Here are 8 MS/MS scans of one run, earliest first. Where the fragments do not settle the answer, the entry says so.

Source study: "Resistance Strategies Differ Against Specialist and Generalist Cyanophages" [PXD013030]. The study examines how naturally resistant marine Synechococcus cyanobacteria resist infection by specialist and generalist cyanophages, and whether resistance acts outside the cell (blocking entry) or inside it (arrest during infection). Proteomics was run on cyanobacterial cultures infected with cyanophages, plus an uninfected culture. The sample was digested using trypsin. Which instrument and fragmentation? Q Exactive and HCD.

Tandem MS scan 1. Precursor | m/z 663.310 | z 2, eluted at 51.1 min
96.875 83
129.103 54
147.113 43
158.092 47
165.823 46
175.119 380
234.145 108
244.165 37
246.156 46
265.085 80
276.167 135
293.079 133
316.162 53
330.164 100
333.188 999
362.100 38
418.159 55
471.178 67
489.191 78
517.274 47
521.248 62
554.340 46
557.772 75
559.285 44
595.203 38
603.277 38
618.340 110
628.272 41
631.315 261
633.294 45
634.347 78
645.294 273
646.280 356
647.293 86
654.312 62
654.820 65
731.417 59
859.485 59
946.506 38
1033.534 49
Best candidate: M[+31.9898]ESSGAIAM[+15.9949]RPK
Assignment confidence: strong
Other candidates: -
Modified residues: dioxidation on M1 and oxidation on M9
Cleavages seen: 7 of 11
Annotation:
ion	m/z
y1	147.113
y2	244.165
y5	618.340
y6	731.417
y8	859.485
y9	946.506
y10	1033.534
y10^2+	517.274
b2	293.079
b6	595.203
y1-H2O	129.103
y5-CH4SO	554.340
b3-H2O	362.100
a2	265.085
precursor-CH4SO^2+	631.315
precursor-H2O^2+	654.312

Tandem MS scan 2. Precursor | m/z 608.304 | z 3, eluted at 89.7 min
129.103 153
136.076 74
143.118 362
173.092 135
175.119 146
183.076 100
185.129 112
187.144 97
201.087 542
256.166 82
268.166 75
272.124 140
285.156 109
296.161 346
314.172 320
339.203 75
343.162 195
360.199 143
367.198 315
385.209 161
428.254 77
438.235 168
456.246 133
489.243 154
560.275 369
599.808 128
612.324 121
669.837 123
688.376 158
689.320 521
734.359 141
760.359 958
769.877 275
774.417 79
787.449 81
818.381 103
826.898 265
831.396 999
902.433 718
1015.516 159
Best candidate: [+57.0215]-INAEDATHNFRPAPGR
Assignment confidence: very weak
Other candidates: -
Annotation:
ion	m/z
y1	175.119
y11^2+	612.324
y12^2+	669.837
y13^2+	734.359
y14^2+	769.877
y15^2+	826.898
b2	285.156
y15-NH3^2+	818.381
a1	143.118

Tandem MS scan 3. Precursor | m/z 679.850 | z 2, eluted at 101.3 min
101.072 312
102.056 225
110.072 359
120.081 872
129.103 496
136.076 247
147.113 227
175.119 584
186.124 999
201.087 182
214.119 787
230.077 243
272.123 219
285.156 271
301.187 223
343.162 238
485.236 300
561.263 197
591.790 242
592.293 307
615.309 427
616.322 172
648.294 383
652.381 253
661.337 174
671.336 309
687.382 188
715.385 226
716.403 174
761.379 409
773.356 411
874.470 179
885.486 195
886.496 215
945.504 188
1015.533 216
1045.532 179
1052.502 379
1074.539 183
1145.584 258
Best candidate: NVAEAIISKNQGN[+0.9840]
Assignment confidence: moderate
Other candidates: NVAEAIISKN[+0.9840]QGN [very weak]
The peaks do not settle the modification site.
Annotation (best match):
ion	m/z
y5	561.263
y6	648.294
y7	761.379
y8	874.470
y9	945.504
y10	1074.539
y11	1145.584
b2	214.119
b3	285.156
b5	485.236
a2	186.124
precursor-NH3^2+	671.336
internal AEA	272.123
Q immonium	101.072
E immonium	102.056

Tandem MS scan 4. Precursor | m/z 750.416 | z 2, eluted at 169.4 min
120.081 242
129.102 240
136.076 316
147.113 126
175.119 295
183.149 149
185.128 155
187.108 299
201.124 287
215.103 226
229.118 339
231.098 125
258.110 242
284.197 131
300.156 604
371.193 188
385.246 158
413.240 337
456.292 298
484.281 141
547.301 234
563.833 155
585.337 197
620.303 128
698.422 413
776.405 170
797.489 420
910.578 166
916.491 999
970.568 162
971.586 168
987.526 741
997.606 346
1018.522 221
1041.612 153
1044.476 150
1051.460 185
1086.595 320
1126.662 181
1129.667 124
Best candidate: VEALVAPEGTLPFR with an M+1 precursor
Assignment confidence: strong
Other candidates: -
Modified residues: none
Cleavages seen: 6 of 13
Annotation:
ion	m/z
y1	175.119
y8	916.491
y9	987.526
y10	1086.595
b2	229.118
b3	300.156
b4	413.240
a2	201.124
a4	385.246
internal ALV	284.197
F immonium	120.081

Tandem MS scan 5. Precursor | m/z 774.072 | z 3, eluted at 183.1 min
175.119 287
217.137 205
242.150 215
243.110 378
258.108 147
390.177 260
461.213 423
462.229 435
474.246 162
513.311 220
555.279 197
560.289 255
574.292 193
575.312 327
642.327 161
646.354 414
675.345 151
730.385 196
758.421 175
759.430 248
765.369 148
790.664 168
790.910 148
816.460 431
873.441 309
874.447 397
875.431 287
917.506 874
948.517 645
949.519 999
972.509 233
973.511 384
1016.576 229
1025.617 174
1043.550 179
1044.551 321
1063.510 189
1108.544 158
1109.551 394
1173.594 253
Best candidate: NQFAVLTN[+0.9840]GTANAVTGIALGGSNK with an M+1 precursor
Assignment confidence: moderate
Other candidates: NQFAVLTNGTAN[+0.9840]AVTGIALGGSNK with an M+1 precursor [very weak]
Annotation (best match):
ion	m/z
y5	462.229
y6	575.312
y7	646.354
y8	759.430
y9	816.460
y10	917.506
y11	1016.576
b2	243.110
b3	390.177
b4	461.213
b5	560.289
internal GIA	242.150

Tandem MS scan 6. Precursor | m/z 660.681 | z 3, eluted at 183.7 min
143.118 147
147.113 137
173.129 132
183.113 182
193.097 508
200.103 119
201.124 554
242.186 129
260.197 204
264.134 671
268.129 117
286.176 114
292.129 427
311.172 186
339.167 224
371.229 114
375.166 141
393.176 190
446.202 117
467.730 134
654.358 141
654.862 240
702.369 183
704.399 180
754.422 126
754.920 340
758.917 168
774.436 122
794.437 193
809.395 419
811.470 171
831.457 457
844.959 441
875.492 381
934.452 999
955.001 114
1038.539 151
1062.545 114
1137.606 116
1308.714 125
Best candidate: [+57.0215]-AYTALLDLKPGDEFEIK
Assignment confidence: weak
Other candidates: -
Annotation:
ion	m/z
y1	147.113
y2	260.197
y8	934.452
y8^2+	467.730
y9	1062.545
y12^2+	702.369
y13^2+	758.917
y14^2+	794.437
y15^2+	844.959
b2	292.129
b3	393.176
y2-H2O	242.186
y3-H2O	371.229
b3-H2O	375.166
b4-H2O	446.202
a2	264.134
internal TAL	286.176

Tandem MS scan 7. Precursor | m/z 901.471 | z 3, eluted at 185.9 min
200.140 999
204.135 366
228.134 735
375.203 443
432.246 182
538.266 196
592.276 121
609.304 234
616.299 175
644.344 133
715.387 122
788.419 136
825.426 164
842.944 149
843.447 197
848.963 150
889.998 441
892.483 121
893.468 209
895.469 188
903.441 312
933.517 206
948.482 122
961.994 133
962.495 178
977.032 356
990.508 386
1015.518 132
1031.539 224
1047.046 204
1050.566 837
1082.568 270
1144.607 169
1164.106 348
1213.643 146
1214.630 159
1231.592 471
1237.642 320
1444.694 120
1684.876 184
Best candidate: GSTENIFSSPPALLPAQPSLEAYRR with an M+1 precursor
Assignment confidence: strong
Other candidates: -
Modified residues: none
Cleavages seen: 5 of 24
Annotation:
ion	m/z
y11^2+	644.344
y16^2+	889.998
y17^2+	933.517
y18^2+	977.032
y19^2+	1050.566
precursor-NH3^3+	895.469
internal NIF	375.203

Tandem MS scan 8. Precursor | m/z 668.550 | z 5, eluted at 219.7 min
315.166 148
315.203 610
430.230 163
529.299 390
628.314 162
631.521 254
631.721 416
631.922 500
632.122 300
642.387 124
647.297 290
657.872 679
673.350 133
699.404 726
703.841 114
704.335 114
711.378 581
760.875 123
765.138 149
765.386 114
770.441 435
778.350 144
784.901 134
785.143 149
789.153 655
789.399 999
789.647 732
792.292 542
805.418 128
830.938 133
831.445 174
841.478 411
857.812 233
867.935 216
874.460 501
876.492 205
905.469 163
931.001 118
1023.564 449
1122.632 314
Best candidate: IAPGEATFHSITDHISTTLQQALGHPPDNLR with an M+1 precursor
Assignment confidence: weak
Other candidates: -
Annotation:
ion	m/z
y6	711.378
y8	905.469
y12^2+	673.350
y15^2+	830.938
y16^2+	874.460
y17^2+	931.001
y22^3+	805.418
y29^5+	631.521
y29^5+ isotope	631.721
y29^5+ 2nd isotope	631.922
y29^5+ 3rd isotope	632.122
y15^2+ isotope	831.445